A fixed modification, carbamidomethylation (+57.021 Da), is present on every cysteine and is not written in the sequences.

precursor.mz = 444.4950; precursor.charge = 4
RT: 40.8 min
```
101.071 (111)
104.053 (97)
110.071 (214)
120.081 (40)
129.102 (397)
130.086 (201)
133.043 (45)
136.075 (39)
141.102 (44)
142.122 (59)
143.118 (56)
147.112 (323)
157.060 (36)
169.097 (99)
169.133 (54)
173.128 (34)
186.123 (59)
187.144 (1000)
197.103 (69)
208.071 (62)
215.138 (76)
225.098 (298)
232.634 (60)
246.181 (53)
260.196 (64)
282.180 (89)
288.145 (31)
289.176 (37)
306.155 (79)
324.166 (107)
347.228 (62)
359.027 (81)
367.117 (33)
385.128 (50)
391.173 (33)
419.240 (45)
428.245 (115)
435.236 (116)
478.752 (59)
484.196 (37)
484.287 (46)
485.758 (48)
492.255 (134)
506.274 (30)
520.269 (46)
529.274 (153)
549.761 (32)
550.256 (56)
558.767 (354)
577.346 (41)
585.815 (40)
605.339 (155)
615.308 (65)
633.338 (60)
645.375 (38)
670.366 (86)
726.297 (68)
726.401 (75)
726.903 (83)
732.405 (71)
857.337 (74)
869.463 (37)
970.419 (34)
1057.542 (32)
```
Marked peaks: [(110.07, "imm H"), (129.10, "y1-18"), (130.09, "y1-17"), (147.11, "y1"), (169.10, "b2-18"), (246.18, "y2"), (282.18, "internal PAL"), (306.16, "b3-18"), (324.17, "b3"), (347.23, "y3"), (419.24, "y7-18^2+"), (428.25, "y7^2+"), (484.29, "y4"), (485.76, "y8^2+"), (492.26, "b5"), (520.27, "y9-18^2+"), (529.27, "y9^2+"), (577.35, "a6"), (585.82, "y10^2+"), (605.34, "b6"), (670.37, "y5"), (726.40, "y13^2+"), (726.90, "y13^2+ isotope"), (1057.54, "y9")]
Possible sequences:
- VSHPALLSDGKWHTVK (prob. 0.99)
PTMs: none
Chemical formula: C81H127N23O22
Calculated mass: 1773.9526 Da
Mass error: -1.0 ppm
Matched intensity: 42%
Source protein: Laminin subunit alpha-1 (LAMA1, P25391)
Position in protein: 2786-2801
Residues the ladder does not order: V1-H3, P4-A5, G10-K11

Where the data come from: The sample derives from Homo sapiens. Experimental condition: method: strong cation exchange fractionation; extract: strong cation exchange peptide fraction; fraction: SCX fraction X. Peptides were generated by digestion with trypsin. The data were collected using HCD fragmentation.